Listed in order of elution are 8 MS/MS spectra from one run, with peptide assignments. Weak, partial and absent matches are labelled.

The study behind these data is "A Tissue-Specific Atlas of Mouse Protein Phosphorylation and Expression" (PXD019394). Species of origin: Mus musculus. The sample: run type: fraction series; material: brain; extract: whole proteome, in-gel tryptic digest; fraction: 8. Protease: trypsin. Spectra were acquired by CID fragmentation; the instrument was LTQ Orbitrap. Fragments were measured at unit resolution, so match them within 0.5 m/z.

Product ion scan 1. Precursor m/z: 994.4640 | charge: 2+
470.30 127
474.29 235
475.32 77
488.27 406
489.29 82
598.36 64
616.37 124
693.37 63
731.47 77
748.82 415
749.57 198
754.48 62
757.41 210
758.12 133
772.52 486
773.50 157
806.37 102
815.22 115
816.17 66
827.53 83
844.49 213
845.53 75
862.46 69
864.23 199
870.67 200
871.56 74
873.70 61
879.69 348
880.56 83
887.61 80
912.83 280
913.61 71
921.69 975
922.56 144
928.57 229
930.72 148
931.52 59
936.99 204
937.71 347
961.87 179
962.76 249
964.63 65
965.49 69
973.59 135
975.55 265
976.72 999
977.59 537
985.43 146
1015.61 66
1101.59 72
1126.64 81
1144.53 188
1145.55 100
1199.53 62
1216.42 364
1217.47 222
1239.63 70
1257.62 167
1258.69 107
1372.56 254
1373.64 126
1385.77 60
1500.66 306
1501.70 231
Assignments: 488.27 = y4; 616.37 = y5; 772.52 = y7; 887.61 = y8; 1015.61 = y9; 1144.53 = y10; 1257.62 = y11; 1385.77 = y12; 693.37 = y12(2+); 757.41 = y13(2+); 815.22 = y14(2+); 879.69 = y15(2+); 936.99 = y16(2+); 731.47 = b6; 844.49 = b7; 973.59 = b8; 1101.59 = b9; 1216.42 = b10; 1372.56 = b12; 1500.66 = b13; 921.69 = b16(2+); 470.30 = y4-H2O; 598.36 = y5-H2O; 754.48 = y7-H2O; 1239.63 = y11-H2O; 1199.53 = b10-NH3; 985.43 = p-H2O(2+); 489.29 = y4 M+1; 773.50 = y7 M+1; 845.53 = b7 M+1; 1145.55 = y10 M+1; 1217.47 = b10 M+1; 1258.69 = y11 M+1; 1373.64 = b12 M+1; 1501.70 = b13 M+1
What it could be:
1. N[Deamidated]DEDQKIEQDGVKPEDK [0.90]
2. NDEDQ[Deamidated]KIEQDGVKPEDK [0.10]
Localization is not certain.
Intensity explained: 53%
Backbone bonds with an ion: 13 of 16
Order not shown by the fragments: G11-V12, P14-D16

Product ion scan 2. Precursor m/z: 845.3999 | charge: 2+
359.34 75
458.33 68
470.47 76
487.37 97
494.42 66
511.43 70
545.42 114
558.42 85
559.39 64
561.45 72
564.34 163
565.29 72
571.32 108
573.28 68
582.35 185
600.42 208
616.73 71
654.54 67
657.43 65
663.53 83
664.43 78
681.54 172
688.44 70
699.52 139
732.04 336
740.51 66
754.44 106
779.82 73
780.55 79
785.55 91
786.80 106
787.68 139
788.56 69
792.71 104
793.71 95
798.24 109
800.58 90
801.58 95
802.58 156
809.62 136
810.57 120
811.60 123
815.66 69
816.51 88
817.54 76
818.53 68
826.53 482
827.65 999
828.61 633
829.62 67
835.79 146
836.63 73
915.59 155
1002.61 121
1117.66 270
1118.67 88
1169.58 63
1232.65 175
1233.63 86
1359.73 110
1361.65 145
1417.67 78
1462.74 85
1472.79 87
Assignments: 545.42 = y5; 915.59 = y8; 1002.61 = y9; 1117.66 = y10; 1232.65 = y11; 1361.65 = y12; 681.54 = y12(2+); 1462.74 = y13; 732.04 = y13(2+); 458.33 = b4; 573.28 = b5; 688.44 = b6; 1359.73 = b12; 1472.79 = b13; 1118.67 = y10 M+1; 1233.63 = y11 M+1
What it could be:
1. NLTEDN[Deamidated]SQNQDVIAK [0.99]
Intensity explained: 25%
Backbone bonds with an ion: 9 of 14
Order not shown by the fragments: N1-L2, Q8-Q10, D11-V12, A14-K15

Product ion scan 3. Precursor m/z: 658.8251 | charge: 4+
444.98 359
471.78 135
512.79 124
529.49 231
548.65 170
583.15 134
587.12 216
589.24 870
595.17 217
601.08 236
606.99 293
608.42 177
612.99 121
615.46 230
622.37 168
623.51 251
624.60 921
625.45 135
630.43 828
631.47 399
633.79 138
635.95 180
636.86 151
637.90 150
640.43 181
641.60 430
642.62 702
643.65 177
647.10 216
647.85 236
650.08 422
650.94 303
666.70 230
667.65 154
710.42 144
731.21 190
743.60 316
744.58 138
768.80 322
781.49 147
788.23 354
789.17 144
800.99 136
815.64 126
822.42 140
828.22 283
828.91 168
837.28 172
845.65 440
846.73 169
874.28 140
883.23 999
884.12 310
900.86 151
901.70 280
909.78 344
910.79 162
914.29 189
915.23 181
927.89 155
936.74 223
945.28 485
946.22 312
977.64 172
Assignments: 595.17 = y5; 710.42 = y6; 781.49 = y7; 977.64 = y9; 788.23 = y14(2+); 909.78 = y16(2+); 945.28 = y17(2+); 630.43 = b5; 743.60 = b6; 471.78 = b8(2+); 529.49 = b9(2+); 631.47 = b5 M+1; 744.58 = b6 M+1
What it could be:
1. KPYQLIAQDN[Deamidated]EPEKPVADSETKM [0.75]
2. KPYQ[Deamidated]LIAQDNEPEKPVADSETKM [0.05]
Localization is not certain.

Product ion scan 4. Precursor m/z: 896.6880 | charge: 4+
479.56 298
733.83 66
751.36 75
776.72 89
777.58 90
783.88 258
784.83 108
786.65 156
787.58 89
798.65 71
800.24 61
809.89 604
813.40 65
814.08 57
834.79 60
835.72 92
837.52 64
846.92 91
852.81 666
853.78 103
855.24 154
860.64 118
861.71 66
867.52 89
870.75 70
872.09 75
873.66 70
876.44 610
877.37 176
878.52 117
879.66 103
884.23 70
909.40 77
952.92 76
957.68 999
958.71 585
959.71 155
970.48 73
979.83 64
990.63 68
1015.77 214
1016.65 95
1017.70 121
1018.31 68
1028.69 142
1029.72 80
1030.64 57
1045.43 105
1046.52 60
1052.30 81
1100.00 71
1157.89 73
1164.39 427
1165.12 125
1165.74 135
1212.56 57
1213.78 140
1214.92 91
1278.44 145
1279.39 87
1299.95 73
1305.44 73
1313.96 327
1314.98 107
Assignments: 860.64 = y7; 957.68 = y8; 479.56 = y8(2+); 1028.69 = y9; 777.58 = y14(2+); 1313.96 = b23(2+); 1164.39 = b20(2+) or y20-H2O(2+); 861.71 = y7 M+1; 1029.72 = y9 M+1
What it could be:
1. ISVDDALQHPYIN[Deamidated]VWYDPAEVEAPPPQIYDK [0.50]
2. ISVDDALQ[Deamidated]HPYINVWYDPAEVEAPPPQIYDK [0.20]
3. ISVDDALQHPYINVWYDPAEVEAPPPQIYDK at M+1 [0.10]

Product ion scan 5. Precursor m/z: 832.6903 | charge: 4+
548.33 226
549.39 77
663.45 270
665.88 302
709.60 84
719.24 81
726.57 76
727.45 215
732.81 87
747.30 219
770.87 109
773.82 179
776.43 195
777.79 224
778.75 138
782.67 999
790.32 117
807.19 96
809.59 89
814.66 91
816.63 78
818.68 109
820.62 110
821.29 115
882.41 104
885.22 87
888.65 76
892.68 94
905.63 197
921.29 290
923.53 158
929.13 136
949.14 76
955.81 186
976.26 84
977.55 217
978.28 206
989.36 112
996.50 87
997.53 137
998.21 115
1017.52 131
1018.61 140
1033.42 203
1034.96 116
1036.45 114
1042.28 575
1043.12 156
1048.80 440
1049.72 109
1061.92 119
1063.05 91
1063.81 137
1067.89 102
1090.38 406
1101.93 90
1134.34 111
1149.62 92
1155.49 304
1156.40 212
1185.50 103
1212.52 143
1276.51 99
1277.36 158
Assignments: 548.33 = y5; 663.45 = y6; 776.43 = y7; 1018.61 = y9; 1149.62 = y10; 1048.80 = y29(3+); 976.26 = b19(2+); 1090.38 = b21(2+); 1155.49 = b22(2+); 1212.52 = b23(2+); 905.63 = y8 or b10-H2O; 549.39 = y5 M+1
What it could be:
1. IAPALISSGISVVEQEKLDN[Deamidated]LMLELDGTENK [0.35]
2. IAPALISSGISVVEQEKLDNLMLELDGTENK at M+1 [0.20]
3. IAPALISSGISVVEQ[Deamidated]EKLDNLMLELDGTENK [0.20]

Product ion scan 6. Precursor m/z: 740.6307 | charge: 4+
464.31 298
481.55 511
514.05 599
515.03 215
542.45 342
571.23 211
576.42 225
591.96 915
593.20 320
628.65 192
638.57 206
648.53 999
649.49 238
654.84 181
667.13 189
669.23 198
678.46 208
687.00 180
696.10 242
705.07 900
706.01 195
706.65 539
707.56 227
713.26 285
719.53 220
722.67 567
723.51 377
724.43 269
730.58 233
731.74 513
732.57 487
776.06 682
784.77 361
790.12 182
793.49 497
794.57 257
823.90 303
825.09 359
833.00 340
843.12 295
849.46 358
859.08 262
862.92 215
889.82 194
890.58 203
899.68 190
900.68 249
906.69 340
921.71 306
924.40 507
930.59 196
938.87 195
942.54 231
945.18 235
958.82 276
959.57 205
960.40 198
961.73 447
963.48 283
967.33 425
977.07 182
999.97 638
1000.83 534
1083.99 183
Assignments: 706.65 = y6; 793.49 = y7; 961.73 = y9; 638.57 = y12(2+); 776.06 = y14(2+); 938.87 = y17(2+); 967.33 = y18(2+); 514.05 = b10(2+); 542.45 = b11(2+); 591.96 = b12(2+); 648.53 = b13(2+); 705.07 = b14(2+); 942.54 = b18(2+); 999.97 = b19(2+); 1083.99 = b21(2+); 576.42 = y5-NH3; 696.10 = y13(2+) or b14-H2O(2+); 707.56 = y6 M+1; 794.57 = y7 M+1
What it could be:
1. LGRPSLSSEVGVIIC[Carbamidomethyl]DISNPASLDEMAK at M+1 [0.75]
2. LGRPSLSSEVGVIIC[Carbamidomethyl]DISN[Deamidated]PASLDEMAK [0.25]
Deamidation and a 13C precursor both add about 1 Da.

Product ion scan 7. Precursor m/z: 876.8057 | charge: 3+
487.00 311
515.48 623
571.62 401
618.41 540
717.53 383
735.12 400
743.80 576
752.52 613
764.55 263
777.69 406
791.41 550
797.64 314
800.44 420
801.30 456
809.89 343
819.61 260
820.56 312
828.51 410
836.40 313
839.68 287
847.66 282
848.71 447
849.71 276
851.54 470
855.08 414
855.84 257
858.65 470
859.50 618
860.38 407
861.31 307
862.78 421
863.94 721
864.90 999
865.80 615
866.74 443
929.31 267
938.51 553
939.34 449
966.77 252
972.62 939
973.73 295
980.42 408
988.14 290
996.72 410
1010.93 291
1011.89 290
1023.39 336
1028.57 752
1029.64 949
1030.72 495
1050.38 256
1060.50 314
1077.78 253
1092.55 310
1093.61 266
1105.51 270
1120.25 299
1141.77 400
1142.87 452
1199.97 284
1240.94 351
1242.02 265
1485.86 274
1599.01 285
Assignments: 618.41 = y6; 717.53 = y7; 972.62 = y10; 487.00 = y10(2+); 1029.64 = y11; 938.51 = y18(2+); 752.52 = b7; 1028.57 = b9; 1141.77 = b10; 1485.86 = b13; 1599.01 = b14; 828.51 = b15(2+); 819.61 = b15-H2O(2+); 996.72 = b19-H2O(2+); 743.80 = b13(2+) or y15(2+); 973.73 = y10 M+1
What it could be:
1. AGYLYALLYLNTEIGPGTVGETAIK at M+1 [0.90]
Intensity explained: 30%
Backbone bonds with an ion: 8 of 24
Order not shown by the fragments: A1-L7, L8-Y9, N11-E13, P16-T18, G20-K25

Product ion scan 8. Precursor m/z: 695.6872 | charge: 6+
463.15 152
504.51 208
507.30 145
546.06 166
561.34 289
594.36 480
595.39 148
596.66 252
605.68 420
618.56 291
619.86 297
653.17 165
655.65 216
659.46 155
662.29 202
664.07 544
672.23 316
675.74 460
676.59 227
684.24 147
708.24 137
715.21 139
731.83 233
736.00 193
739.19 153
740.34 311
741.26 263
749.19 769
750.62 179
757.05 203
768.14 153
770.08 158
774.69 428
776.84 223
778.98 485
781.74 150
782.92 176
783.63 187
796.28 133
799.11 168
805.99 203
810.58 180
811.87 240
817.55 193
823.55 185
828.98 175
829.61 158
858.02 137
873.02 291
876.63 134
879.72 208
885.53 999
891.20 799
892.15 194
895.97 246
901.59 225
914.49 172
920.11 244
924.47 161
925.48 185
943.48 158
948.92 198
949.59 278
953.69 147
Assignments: 507.30 = y4; 594.36 = y5; 924.47 = y8; 891.20 = y25(3+); 876.63 = b9; 504.51 = b10(2+); 618.56 = b12(2+); 675.74 = b13(2+); 749.19 = y21(3+) or b14(2+); 595.39 = y5 M+1
What it could be:
1. AALPSHVVTMLDNFPTNLHPMSQLSAAITALNSESNFAR at M+3 [0.35]
2. AALPSHVVTMLDNFPTNLHPMSQLSAAITALN[Deamidated]SESNFAR at M+2 [0.25]
3. AALPSHVVTMLDN[Deamidated]FPTNLHPMSQLSAAITALNSESNFAR at M+2 [0.05]
4. AALPSHVVTMLDNFPTN[Deamidated]LHPMSQLSAAITALNSESNFAR at M+2 [0.05]
Deamidation and a 13C precursor both add about 1 Da.